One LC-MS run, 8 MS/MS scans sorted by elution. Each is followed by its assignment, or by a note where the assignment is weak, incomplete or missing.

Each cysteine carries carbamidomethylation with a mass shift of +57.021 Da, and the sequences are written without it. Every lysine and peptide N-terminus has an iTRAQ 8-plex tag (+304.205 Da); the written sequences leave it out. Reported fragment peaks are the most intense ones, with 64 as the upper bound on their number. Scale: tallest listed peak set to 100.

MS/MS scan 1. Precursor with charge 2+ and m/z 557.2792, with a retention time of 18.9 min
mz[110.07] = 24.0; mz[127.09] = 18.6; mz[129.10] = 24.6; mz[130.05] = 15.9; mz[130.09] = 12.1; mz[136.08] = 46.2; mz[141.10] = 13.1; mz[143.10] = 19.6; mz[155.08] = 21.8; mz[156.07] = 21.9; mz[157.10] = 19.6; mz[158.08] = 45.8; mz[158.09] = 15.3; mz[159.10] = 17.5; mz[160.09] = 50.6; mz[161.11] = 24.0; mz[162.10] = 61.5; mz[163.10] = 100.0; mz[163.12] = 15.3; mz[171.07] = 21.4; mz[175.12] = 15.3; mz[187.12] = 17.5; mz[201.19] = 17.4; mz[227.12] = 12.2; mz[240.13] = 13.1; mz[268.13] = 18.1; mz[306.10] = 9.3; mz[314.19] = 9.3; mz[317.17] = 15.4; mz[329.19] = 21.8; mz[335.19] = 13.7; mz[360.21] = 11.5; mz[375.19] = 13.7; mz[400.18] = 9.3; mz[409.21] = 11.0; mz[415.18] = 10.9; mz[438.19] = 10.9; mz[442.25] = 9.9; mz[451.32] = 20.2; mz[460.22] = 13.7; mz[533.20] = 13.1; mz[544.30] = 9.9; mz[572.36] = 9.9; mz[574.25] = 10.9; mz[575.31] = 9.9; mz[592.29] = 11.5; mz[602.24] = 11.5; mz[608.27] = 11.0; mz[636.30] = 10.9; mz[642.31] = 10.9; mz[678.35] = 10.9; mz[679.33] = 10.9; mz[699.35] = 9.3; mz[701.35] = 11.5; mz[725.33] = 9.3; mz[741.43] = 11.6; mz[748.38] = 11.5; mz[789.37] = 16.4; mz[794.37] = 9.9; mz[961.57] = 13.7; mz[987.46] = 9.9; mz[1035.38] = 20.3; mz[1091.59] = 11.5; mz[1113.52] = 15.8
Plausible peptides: not identified

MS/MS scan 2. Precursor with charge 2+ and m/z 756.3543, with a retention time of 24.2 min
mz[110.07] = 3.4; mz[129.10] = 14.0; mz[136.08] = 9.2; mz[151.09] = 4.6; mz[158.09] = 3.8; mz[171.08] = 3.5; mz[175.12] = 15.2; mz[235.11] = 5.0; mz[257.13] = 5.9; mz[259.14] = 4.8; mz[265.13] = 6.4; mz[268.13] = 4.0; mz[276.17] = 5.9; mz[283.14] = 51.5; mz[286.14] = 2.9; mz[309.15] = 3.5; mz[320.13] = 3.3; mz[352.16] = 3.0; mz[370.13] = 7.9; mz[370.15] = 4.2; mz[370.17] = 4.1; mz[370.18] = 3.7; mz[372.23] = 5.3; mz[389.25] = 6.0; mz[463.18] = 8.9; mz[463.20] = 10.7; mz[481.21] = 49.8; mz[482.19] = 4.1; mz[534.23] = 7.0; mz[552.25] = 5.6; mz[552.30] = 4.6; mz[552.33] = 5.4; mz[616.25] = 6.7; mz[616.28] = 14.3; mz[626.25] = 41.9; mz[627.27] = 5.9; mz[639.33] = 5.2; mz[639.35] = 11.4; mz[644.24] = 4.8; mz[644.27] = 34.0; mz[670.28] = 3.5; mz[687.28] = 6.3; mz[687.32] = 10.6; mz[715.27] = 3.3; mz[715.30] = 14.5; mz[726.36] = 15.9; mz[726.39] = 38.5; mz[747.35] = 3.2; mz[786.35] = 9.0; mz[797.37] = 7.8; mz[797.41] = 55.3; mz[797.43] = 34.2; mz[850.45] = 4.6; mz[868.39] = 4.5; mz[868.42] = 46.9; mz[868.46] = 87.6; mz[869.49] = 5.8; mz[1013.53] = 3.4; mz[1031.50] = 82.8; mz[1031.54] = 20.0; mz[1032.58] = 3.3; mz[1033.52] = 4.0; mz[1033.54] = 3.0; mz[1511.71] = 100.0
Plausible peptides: no confident match

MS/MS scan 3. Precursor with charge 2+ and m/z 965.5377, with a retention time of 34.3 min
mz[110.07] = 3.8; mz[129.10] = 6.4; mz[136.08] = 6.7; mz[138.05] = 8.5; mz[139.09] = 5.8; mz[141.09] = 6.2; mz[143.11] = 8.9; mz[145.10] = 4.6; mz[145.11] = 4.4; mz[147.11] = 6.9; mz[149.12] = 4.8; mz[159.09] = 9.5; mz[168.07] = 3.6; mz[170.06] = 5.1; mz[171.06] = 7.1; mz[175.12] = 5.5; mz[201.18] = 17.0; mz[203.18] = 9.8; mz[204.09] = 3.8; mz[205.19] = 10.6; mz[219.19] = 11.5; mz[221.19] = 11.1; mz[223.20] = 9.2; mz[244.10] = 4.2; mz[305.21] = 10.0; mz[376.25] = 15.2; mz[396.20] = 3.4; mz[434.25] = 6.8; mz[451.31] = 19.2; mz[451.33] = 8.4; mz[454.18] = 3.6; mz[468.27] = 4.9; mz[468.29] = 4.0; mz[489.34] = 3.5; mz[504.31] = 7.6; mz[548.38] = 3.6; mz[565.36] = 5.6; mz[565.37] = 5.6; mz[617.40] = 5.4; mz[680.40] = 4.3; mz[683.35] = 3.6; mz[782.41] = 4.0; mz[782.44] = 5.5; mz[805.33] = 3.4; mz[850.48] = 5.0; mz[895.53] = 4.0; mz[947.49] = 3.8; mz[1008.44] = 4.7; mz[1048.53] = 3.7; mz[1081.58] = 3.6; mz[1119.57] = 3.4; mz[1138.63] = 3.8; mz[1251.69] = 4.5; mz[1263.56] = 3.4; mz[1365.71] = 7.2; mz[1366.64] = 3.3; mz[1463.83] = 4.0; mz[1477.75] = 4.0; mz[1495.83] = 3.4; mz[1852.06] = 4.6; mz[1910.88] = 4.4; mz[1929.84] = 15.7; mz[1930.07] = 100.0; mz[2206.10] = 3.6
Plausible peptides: unknown

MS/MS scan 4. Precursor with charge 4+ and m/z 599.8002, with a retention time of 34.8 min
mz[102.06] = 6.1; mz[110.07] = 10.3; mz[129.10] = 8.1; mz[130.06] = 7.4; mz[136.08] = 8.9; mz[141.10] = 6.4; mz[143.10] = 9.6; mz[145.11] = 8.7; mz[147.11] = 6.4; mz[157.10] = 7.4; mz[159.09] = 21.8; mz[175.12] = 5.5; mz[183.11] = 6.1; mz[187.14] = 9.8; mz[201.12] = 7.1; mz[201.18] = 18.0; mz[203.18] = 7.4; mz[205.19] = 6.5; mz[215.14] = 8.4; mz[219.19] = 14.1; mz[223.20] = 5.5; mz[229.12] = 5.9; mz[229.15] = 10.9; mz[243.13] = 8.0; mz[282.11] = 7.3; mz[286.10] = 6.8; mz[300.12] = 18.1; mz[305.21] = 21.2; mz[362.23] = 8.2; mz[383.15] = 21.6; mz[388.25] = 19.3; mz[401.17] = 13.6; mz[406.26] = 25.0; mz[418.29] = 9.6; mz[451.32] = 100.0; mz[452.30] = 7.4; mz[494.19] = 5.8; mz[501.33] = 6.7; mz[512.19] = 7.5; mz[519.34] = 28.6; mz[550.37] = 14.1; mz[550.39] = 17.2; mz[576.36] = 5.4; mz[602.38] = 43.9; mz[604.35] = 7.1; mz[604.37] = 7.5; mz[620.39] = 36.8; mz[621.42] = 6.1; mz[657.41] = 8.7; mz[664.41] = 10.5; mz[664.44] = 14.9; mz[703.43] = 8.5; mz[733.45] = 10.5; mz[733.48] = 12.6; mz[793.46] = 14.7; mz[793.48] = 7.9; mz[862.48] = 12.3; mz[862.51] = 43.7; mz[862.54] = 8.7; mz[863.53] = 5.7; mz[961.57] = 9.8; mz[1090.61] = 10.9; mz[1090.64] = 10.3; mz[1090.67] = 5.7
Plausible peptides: no confident match

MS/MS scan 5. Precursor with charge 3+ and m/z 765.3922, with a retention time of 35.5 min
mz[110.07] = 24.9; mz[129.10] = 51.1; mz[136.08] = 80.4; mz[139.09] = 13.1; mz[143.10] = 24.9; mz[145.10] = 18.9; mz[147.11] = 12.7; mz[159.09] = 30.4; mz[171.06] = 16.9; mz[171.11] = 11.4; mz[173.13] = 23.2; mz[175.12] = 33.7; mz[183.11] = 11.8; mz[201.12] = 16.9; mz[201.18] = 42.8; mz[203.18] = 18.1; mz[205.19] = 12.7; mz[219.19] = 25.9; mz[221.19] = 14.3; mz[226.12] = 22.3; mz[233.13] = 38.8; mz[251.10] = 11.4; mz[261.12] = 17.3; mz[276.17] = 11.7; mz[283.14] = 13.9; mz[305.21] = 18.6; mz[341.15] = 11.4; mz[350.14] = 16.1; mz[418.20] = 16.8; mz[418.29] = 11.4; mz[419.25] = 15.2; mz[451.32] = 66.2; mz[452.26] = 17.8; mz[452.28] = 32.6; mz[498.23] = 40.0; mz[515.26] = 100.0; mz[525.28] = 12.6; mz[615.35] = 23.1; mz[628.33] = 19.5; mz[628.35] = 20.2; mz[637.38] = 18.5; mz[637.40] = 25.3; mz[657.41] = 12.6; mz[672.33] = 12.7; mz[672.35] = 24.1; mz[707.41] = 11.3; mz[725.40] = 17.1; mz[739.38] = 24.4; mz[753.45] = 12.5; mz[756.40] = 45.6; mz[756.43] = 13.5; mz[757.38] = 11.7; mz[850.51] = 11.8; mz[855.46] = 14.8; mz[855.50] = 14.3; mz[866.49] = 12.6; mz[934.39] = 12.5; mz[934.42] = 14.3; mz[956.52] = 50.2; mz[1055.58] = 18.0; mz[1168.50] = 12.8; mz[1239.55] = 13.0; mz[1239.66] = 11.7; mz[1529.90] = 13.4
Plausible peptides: no peptide assigned

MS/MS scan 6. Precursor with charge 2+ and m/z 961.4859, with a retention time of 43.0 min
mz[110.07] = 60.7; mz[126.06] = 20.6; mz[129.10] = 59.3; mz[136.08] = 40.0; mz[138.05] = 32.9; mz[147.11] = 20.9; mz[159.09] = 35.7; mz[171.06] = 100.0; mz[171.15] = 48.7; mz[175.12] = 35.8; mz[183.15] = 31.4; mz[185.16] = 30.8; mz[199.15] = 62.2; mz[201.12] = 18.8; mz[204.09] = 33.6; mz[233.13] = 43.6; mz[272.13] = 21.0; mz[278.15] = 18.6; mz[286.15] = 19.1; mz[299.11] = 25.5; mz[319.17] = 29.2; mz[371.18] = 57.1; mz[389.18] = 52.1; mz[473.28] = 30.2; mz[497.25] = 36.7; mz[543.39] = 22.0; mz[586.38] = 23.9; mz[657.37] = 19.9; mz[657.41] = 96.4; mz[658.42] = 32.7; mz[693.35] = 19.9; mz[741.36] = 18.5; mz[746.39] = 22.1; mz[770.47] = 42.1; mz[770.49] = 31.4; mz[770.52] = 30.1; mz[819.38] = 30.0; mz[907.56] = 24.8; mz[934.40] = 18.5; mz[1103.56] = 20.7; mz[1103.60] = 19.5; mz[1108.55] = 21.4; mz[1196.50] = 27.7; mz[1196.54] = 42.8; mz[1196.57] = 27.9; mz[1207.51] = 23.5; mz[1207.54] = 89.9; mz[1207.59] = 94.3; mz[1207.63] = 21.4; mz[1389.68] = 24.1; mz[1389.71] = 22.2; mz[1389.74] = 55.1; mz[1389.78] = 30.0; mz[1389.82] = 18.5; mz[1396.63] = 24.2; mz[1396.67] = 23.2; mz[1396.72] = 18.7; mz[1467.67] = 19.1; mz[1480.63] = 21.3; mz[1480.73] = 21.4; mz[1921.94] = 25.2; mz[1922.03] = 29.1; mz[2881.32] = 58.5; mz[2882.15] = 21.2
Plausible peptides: not identified

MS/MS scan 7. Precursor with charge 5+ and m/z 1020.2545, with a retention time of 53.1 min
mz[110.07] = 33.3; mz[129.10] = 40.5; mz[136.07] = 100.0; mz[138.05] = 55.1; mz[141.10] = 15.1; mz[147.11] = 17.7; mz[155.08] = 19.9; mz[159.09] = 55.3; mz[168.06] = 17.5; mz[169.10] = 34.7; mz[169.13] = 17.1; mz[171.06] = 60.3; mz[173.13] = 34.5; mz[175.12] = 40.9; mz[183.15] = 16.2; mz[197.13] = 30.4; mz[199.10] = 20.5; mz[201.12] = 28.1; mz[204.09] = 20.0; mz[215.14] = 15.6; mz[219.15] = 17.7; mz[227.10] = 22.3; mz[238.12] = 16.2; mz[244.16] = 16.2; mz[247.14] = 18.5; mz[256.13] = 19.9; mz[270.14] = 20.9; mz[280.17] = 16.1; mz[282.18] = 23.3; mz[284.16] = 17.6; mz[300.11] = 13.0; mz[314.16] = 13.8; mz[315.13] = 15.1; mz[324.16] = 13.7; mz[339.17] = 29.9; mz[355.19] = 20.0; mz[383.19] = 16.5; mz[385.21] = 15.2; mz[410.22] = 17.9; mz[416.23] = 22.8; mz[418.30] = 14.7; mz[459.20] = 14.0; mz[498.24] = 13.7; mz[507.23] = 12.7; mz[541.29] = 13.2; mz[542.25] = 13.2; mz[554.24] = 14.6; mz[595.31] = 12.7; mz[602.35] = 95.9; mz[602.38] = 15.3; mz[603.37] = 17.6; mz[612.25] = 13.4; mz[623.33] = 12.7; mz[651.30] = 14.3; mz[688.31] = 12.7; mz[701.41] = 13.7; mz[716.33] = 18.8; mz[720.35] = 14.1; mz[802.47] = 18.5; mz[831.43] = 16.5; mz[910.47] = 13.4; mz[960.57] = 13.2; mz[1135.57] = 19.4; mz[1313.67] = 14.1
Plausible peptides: none found

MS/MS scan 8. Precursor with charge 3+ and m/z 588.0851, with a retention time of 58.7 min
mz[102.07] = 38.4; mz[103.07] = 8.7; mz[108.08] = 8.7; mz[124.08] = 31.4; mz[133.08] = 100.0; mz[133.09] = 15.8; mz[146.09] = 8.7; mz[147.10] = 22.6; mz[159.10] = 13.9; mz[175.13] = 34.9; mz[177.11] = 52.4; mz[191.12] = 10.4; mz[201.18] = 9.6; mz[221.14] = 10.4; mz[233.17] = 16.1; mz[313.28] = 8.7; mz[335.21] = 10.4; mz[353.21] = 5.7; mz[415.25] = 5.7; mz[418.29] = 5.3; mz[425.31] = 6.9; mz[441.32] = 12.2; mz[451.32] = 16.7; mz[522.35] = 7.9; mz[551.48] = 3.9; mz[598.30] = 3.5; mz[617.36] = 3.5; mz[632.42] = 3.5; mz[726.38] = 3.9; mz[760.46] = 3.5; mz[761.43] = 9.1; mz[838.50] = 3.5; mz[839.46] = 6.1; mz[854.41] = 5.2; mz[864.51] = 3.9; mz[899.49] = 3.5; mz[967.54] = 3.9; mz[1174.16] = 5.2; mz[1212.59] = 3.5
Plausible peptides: unidentified

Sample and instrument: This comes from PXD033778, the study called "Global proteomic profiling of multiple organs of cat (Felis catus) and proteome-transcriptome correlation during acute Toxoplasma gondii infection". The biological source of the sample is Felis catus. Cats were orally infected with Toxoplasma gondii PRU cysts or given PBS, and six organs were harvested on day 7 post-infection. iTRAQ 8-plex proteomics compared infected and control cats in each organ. Sample details: time: 7 days post-infection. Enzyme: trypsin. Acquired on TripleTOF 5600.